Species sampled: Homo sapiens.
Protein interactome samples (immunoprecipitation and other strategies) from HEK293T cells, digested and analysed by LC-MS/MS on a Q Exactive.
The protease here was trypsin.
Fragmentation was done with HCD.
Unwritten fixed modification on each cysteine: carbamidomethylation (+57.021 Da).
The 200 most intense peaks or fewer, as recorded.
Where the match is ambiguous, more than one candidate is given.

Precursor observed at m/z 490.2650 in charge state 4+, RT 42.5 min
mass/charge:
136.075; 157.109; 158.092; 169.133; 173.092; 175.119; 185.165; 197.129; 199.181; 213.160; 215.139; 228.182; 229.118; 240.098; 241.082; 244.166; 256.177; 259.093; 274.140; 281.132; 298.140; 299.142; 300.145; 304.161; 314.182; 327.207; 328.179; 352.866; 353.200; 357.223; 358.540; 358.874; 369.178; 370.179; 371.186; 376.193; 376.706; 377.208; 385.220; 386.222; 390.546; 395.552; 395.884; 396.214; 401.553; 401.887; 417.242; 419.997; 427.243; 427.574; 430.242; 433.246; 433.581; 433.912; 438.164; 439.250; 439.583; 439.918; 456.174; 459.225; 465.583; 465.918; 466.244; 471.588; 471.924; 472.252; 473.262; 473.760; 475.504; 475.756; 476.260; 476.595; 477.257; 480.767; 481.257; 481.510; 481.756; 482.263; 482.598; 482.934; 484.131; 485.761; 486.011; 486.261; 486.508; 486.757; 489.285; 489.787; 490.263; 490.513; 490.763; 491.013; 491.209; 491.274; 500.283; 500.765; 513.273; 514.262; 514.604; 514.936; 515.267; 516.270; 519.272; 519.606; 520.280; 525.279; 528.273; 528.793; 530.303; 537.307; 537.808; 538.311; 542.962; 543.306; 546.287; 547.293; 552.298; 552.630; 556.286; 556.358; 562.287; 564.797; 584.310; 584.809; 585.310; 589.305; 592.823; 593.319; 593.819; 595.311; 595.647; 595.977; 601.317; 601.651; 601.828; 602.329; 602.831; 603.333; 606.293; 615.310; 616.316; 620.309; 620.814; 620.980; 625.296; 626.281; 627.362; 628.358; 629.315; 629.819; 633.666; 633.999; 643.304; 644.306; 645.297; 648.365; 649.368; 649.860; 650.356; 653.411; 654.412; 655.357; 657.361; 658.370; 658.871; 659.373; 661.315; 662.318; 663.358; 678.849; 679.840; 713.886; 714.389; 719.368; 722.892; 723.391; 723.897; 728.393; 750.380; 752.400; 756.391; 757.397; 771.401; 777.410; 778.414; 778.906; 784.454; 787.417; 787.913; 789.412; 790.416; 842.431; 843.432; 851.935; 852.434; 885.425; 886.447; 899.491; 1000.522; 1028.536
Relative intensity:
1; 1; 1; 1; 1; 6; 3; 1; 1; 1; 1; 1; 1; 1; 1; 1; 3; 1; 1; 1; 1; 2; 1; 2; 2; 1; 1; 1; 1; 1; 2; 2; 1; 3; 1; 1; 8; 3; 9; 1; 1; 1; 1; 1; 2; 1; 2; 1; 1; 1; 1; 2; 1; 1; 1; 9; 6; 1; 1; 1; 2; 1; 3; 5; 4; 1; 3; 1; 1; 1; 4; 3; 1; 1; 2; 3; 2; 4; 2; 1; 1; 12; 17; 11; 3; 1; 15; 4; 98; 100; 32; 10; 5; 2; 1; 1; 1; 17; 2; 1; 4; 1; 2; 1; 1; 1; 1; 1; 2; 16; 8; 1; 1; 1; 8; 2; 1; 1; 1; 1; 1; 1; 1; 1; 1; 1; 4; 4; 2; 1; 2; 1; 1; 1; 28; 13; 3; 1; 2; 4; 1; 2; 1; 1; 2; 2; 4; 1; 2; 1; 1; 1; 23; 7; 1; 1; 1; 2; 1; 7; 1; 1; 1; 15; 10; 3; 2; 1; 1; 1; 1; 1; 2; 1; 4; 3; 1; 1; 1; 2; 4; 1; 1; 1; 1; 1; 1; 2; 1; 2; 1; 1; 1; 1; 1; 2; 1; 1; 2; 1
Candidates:
* RVEEELEKRKDEIER	0.99
Modifications: none; Theoretical neutral mass: 1957.0229 Da; Mass error: +4.1 ppm; Intensity explained: 79%; Protein: Arginine and glutamate-rich protein 1 (ARGLU1, Q9NWB6); Taxon: Homo sapiens; Measured neutral mass: 1957.031 Da; Order taken from the database: none
Identified fragments:
490.513	precursor(4+) M+1
490.263	precursor(4+)
490.763	precursor(4+) M+2
601.828	y9(2+)
643.304	b5
486.011	precursor-NH3(4+)
514.262	b4
537.307	y8(2+)
658.370	y10(2+)
602.329	y9(2+) M+1
485.761	precursor-H2O(4+)
486.261	precursor-NH3(4+) M+1
491.013	precursor(4+) M+3
658.871	y10(2+) M+1
439.250	y10(3+)
385.220	b3
546.287	y4
537.808	y8(2+) M+1
644.306	b5 M+1
175.119	y1
439.583	y10(3+) M+1
471.588	b11(3+)
756.391	b6
592.823	y9-H2O(2+)
515.267	b4 M+1
615.310	a5
722.892	y11(2+)
593.319	y9-H2O(2+) M+1
471.924	b11(3+) M+1
482.263	y11(3+)
602.831	y9(2+) M+2
486.508	precursor-NH3(4+) M+2
256.177	b2
723.391	y11(2+) M+1
473.262	y7(2+)
659.373	y10(2+) M+2
358.540	y8(3+)
417.242	y3
661.315	y5
714.389	y11-H2O(2+) M+1
885.425	b7
304.161	y2
433.246	b10(3+)
358.874	y8(3+) M+1
482.598	y11(3+) M+1
514.604	b12(3+)
649.860	y10-NH3(2+)
547.293	y4 M+1
787.417	y12(2+)
789.412	y6
593.819	y9-H2O(2+) M+2
595.647	b14(3+) M+1
626.281	b5-NH3
401.553	y9(3+)
625.296	b5-H2O
552.298	b13(3+)
528.273	y4-H2O
528.793	y8-NH3(2+)
386.222	b3 M+1
757.397	b6 M+1
433.581	b10(3+) M+1
713.886	y11-H2O(2+)
649.368	b10(2+)
538.311	y8(2+) M+2
601.651	y14(3+) M+1
650.356	y10-NH3(2+) M+1
439.918	y10(3+) M+2
482.934	y11(3+) M+2
601.317	y14(3+)
357.223	a3
241.082	internal EE-H2O
787.913	y12(2+) M+1
851.935	y13(2+)
852.434	y13(2+) M+1
771.401	b12(2+)
595.311	b14(3+)
525.279	y12(3+)
390.546	b9(3+)
514.936	b12(3+) M+1
157.109	y1-H2O
616.316	a5 M+1
603.333	y9(2+) M+3
778.906	y12-NH3(2+)
723.897	y11(2+) M+2
728.393	a6
552.630	b13(3+) M+1
228.182	a2
401.887	y9(3+) M+1
662.318	y5 M+1
473.760	y7(2+) M+1
259.093	internal EE
790.416	y6 M+1
158.092	y1-NH3
229.118	internal VE
516.270	b4 M+2
595.977	b14(3+) M+2
486.757	precursor-NH3(4+) M+3
433.912	b10(3+) M+2